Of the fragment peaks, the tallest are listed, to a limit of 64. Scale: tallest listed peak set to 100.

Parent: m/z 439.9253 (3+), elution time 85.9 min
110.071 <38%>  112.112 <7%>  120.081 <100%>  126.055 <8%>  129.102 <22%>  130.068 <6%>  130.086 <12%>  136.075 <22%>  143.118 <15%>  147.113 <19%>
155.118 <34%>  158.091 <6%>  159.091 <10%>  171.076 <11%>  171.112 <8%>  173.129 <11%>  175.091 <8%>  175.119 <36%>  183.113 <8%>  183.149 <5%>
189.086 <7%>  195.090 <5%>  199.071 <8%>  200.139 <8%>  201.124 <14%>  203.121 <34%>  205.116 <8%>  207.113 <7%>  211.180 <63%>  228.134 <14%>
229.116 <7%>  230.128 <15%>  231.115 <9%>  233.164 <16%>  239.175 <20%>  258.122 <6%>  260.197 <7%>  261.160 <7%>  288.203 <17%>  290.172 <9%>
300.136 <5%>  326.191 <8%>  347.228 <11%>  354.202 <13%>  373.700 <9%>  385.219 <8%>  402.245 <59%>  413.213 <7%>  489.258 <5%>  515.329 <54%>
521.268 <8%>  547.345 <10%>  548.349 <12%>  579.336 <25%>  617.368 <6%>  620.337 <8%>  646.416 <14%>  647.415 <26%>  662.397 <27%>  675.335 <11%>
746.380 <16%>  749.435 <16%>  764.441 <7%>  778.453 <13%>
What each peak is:
- Imm-H, 110.07
- y1-NH3, 158.09
- y1, 175.12
- a2, 201.12
- b2, 229.12
- y2, 288.20
- y5 2+, 290.17
- y5, 579.34
- y7, 749.44
Ranked matches:
1. VEVQIGIPGHLR | probable, 90%
Monoisotopic mass: 1316.7565 Da
Mass error: -1.8 ppm
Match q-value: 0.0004
Protein: Lysyl oxidase homolog 3 (Loxl3, Q9Z175)
Position in protein: 431-442
Species: Mus musculus
Precursor neutral mass: 1316.754 Da
Residues whose order the peaks leave open: V1-E2, V3-I5, G6-I7, P8-H10

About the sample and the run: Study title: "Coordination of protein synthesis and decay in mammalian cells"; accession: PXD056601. The specimen is from Mus musculus. Protein digestion was performed with trypsin. Data were collected with HCD fragmentation on Orbitrap Exploris 480.